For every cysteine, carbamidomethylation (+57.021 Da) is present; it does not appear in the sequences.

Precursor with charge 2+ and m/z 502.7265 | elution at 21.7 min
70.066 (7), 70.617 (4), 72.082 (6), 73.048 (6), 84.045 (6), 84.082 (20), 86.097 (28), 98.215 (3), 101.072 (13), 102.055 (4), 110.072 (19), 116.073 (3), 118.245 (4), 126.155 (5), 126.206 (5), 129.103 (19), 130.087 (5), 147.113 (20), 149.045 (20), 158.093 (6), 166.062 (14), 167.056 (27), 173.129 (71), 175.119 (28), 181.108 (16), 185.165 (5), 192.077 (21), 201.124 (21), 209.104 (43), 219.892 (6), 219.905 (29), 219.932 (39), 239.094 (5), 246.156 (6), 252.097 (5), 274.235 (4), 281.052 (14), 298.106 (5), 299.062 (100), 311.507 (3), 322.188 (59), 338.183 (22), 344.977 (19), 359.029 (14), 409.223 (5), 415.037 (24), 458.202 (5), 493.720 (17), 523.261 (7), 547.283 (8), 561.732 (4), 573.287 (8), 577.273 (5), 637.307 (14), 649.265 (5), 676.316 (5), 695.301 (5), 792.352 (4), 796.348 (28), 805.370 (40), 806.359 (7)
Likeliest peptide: AHTEEDFR 0.95
Elemental formula: C42H61N13O16
Intensity explained: 24%
Cleavages seen: 4 of 7
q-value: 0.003
Residues whose order the peaks leave open: A1-H2, E4-D6
Matched peaks: immonium E-H2O (84.045), immonium E (102.055), immonium H (110.072), y1-NH3 (158.093), y1 (175.119), a2 (181.108), b2 (209.104), y2 (322.188), y7-H2O++ (458.202), parent-H2O++ (493.720), y5 (695.301), y6 (796.348)

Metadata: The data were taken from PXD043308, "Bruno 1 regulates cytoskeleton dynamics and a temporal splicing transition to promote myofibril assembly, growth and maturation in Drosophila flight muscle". The sample was taken from Drosophila melanogaster. Experimental condition: material: flight muscle. Enzymatic digestion was performed using trypsin. Fragmentation was carried out by HCD, with Q Exactive HF as the instrument.